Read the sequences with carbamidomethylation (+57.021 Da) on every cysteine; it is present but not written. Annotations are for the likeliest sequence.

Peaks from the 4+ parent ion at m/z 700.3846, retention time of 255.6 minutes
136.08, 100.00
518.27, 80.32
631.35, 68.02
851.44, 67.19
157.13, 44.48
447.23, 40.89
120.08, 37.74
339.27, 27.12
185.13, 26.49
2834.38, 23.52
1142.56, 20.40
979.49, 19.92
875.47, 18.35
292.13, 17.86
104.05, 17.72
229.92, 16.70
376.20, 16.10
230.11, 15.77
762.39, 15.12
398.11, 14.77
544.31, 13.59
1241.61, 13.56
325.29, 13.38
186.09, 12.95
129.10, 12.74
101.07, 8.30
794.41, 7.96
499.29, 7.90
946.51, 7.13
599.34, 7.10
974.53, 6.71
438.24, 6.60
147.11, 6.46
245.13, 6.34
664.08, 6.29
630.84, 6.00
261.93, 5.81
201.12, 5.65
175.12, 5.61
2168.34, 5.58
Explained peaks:
- Imm-Q, 101.07
- Imm-M, 104.05
- Imm-F, 120.08
- Imm-Y, 136.08
- a2+, 157.13
- y1+, 175.12
- b2+, 185.13
- int. QG, 186.09
- int. SL, 201.12
- int. TQ, 230.11
- y2-NH3+, 245.13
- int. YQ, 292.13
- y3+, 376.20
- y4+, 447.23
- y5+, 518.27
- int. PFSLV, 544.31
- y6+, 631.35
- y7+, 794.41
- y8+, 851.44
- b9+, 946.51
- y9+, 979.49
- y10+, 1142.56
- y11+, 1241.61
Likeliest peptide: ALPFSLVSMLVTQGLVYQGYLAANSR
How sure: fairly confident
Next best: n/a
Mods: none
Calculated mass: 2797.4837 Da
Precursor error: +9.1 ppm
Explained intensity: 77%
Bond coverage: 12 of 25
Neutral mass: 2797.509 Da

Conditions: Source organism: Homo sapiens. Conditions of this sample: material: cell line; strain: TYKNU. The enzyme used for digestion was trypsin. The fragmentation method was HCD.